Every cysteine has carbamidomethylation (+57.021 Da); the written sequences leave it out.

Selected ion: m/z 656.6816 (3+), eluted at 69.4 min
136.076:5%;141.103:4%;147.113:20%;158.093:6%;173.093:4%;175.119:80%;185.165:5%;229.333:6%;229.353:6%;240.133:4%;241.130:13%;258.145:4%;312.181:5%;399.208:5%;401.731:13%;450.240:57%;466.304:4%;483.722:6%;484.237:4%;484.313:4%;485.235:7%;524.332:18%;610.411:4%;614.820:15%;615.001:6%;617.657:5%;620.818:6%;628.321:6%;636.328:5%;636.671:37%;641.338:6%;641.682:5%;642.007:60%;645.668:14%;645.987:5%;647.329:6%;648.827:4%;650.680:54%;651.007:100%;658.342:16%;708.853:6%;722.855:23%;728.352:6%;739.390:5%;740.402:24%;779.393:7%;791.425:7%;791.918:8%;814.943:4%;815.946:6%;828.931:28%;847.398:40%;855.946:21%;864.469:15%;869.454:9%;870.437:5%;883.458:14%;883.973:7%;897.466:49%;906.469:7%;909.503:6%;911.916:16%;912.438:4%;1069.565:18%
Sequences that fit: {"TREIQRDSLESELVHR": "confident, 99%"}
Modified residues: none | Theoretical neutral mass: 1967.0185 Da | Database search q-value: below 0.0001 | Protein: Transport and Golgi organization protein 1 homolog (Mia3, Q8BI84) | Position in protein: 530-545 | Taxon: Mus musculus
Assigned peaks: 158.093 y1-NH3; 175.119 y1; 241.130 b2-NH3; 312.181 y2; 450.240 b7++; 485.235 b8-NH3++; 524.332 y4; 614.820 b10++; 650.680 precursor-H2O+++; 651.007 precursor-NH3+++; 658.342 b11++; 722.855 b12++; 740.402 y6; 779.393 b13++; 791.425 y13++; 828.931 b14++; 855.946 y14++; 869.454 y7; 897.466 b15++; 1069.565 y9

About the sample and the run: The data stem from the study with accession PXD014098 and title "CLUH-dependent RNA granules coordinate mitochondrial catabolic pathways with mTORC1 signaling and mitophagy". The sample derives from Mus musculus. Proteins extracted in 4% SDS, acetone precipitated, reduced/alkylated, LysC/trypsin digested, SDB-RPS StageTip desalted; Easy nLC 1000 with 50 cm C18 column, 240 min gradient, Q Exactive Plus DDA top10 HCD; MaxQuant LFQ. Recorded for this sample: material: primary hepatocytes; genotype: liver-specific Cluh knockout. Protein digestion was performed with trypsin. Tandem mass spectra were obtained by HCD.